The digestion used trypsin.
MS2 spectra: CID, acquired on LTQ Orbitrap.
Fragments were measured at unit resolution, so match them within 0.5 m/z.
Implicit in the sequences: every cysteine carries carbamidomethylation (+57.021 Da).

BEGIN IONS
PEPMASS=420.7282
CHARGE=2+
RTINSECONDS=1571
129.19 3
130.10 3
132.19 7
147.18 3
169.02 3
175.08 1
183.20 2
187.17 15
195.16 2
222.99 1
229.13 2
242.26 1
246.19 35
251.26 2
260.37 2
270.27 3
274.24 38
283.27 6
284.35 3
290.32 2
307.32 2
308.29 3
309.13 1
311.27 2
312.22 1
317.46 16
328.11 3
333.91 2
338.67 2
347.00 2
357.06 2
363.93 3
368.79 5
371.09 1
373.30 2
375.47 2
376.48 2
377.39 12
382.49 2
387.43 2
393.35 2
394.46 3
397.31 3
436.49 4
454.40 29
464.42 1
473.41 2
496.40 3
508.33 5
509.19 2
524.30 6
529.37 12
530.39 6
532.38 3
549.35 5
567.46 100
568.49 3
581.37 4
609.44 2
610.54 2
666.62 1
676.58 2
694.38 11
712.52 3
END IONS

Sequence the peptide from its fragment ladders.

The precursor ion at m/z 420.7282 carries charge 2+, so its neutral mass is 839.442 Da.

y ladder from the C-terminus, baseline water + proton = 19.018:
y1 147.18: +128.16 = K/Q
y3 317.46: +170.28 = a gap that may be A + V, or G + L/I (this step gives no order)
y4 454.40: +136.94 = H
y5 567.46: +113.06 = L/I
Remainder from the last y ion to MH+: 272.99 = a gap that may be C(+57.02) + L/I, or S + W (this step gives no order)

Starting from a proton (1.007), the b series reads from the N-terminus:
b2 274.24: +273.23 = a gap that may be C(+57.02) + L/I, or S + W (this step gives no order)
b3 387.43: +113.19 = L/I
b4 524.30: +136.87 = H
b5 581.37: +57.07 = G
b6 694.38: +113.01 = L/I
Going from the last b ion to the whole peptide (MH+ minus water): 128.06 = K/Q

The steps fix [273.23 Da]LHGL(K/Q), where a mass stands for residues that they leave open. L is written for L/I.

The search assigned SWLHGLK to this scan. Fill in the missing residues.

The gap of 273.23 is SW, calculated 273.111.
Calculated mass 839.465 Da; observed 839.442 Da.

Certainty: firm, 99%
Peak identities: 129.19 is y1-H2O, 130.10 is y1-NH3, 147.18 is y1, 246.19 is a2, 274.24 is b2, 317.46 is y3, 377.39 is y6++, 387.43 is b3, 454.40 is y4, 524.30 is b4, 567.46 is y5, 568.49 is y5 isotope, 581.37 is b5, 694.38 is b6